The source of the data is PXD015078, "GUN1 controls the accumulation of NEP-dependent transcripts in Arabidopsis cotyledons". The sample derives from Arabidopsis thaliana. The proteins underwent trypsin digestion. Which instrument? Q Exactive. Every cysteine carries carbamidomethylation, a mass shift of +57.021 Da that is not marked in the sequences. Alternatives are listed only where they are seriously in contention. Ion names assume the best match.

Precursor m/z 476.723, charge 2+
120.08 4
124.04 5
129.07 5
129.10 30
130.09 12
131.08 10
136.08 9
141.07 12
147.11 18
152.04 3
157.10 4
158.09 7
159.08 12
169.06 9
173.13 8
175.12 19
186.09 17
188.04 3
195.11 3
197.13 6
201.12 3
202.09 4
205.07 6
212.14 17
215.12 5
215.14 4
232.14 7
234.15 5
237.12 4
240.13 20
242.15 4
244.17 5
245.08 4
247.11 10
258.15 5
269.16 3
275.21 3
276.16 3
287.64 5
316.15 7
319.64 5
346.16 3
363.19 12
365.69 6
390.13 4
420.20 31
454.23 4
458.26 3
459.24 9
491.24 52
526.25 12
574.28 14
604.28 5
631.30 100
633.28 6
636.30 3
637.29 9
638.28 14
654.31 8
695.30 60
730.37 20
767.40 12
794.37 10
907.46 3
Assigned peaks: y1 +R (175.12), y2 +G (232.14), y3 +M (363.19), y4 +G (420.20), y5 +A (491.24), y6 +M(ox) (638.28), y6(2+) (319.64), y7 +G (695.30), y8 +V (794.37), b2 +GT (159.08), b3 +V (258.15), y1-17 (158.09), y2-17 (215.12), y3-17 (346.16), y6-64 (574.28), y6-64(2+) (287.64), y7-64 (631.30), y8-64 (730.37), b2-18 (141.07), b3-18 (240.13), a2 (131.08)
Ranked matches: {"GTVGM(ox)AGMGR": "very high"}
Calculated mass: 951.4266 Da | Matched intensity: 58% | Backbone bonds with an ion: 8 of 9 | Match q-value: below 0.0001 | Neutral mass: 951.431 Da